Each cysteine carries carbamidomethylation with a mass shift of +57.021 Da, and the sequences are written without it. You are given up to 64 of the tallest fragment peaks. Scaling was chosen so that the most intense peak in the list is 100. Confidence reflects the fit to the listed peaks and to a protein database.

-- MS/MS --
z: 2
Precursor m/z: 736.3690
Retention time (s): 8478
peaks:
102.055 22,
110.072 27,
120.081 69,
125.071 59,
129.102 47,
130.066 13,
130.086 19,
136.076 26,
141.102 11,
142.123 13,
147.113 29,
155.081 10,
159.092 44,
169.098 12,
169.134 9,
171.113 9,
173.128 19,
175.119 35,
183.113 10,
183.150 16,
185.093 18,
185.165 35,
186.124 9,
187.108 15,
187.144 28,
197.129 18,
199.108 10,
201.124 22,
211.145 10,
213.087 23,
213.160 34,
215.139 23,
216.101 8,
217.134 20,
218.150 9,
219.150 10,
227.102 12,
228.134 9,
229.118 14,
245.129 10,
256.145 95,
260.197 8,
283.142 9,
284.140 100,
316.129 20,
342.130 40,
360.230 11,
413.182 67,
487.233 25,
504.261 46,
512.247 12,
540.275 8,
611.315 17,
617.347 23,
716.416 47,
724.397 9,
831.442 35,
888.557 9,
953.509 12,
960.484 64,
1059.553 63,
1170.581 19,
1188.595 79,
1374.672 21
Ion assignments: y1 (175.119) | y4 (504.261) | y5 (617.347) | y6 (716.416) | y7 (831.442) | y8 (960.484) | y9 (1059.553) | y10 (1188.595) | y11 (1374.672) | b2 (284.140) | b3 (413.182) | b4 (512.247) | y4-NH3 (487.233) | y10-H2O (1170.581) | a2 (256.145) | internal PT-CO (171.113) | internal LP-CO (183.150) | internal VL-CO (185.165) | internal PT (199.108) | internal EV-CO (201.124) | internal LP (211.145) | internal VL (213.160) | internal EV (229.118) | internal WE (316.129) | immonium E (102.055) | immonium W (159.092)
Top hit: PWEVEDVLPTMR - 0.99
Mods: none
Formula: C66H102N16O20S
Calculated mass: 1470.7177 Da
Explained intensity: 58%
Backbone bonds with an ion: 9 of 11
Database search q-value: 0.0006
Source protein: Peptidase M16 N-terminal domain-containing protein (ucr-2.2, Q22370)
Organism: Caenorhabditis elegans
Observed mass: 1470.723 Da
Order not shown by the fragments: P9-M11

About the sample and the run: Species listed for the study: Caenorhabditis elegans and Homo sapiens. Digestion was done with trypsin. Instrument and fragmentation method: Q Exactive HF, HCD.